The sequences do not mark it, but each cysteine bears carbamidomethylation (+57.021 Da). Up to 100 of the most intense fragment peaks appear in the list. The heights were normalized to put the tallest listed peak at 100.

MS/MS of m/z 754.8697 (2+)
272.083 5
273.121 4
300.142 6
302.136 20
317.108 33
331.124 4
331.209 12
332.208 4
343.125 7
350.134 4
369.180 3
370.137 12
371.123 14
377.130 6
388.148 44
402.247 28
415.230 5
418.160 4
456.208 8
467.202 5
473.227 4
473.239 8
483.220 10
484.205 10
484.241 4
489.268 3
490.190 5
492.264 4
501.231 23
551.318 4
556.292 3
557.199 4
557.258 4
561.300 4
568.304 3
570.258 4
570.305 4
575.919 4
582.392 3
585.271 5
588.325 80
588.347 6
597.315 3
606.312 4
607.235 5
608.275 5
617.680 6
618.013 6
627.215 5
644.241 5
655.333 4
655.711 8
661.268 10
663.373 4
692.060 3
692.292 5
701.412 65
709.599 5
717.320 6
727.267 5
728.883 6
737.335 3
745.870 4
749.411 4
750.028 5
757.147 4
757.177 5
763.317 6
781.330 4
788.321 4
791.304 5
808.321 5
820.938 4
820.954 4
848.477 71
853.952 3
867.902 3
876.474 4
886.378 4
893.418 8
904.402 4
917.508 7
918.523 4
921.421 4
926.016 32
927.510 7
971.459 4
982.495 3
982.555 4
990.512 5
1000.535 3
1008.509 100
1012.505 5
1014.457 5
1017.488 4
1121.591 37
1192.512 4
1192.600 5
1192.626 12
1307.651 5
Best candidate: SNDALCFLWAGVR (0.99)
Monoisotopic mass: 1507.7242 Da
Intensity explained: 61%
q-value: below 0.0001
Precursor neutral mass: 1507.725 Da
Peak labels: [(317.108, "b3"), (331.209, "y3"), (370.137, "b4-H2O"), (371.123, "b4-NH3"), (388.148, "b4"), (402.247, "y4"), (483.220, "b5-H2O"), (484.205, "b5-NH3"), (501.231, "b5"), (561.300, "y9(2+)"), (588.325, "y5"), (644.241, "b6-NH3"), (661.268, "b6"), (701.412, "y6"), (745.870, "prec-H2O(2+)"), (791.304, "b7-NH3"), (808.321, "b7"), (848.477, "y7"), (893.418, "a8"), (904.402, "b8-NH3"), (921.421, "b8"), (1008.509, "y8"), (1121.591, "y9"), (1192.626, "y10"), (1307.651, "y11")]

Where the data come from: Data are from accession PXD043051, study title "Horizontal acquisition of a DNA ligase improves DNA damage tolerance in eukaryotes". Derived from Adineta vaga. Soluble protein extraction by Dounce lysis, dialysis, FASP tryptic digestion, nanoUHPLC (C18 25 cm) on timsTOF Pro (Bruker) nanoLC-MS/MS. The sample: material: whole animal soluble protein extract. Protein cleavage by trypsin. Instrument: timsTOF Pro.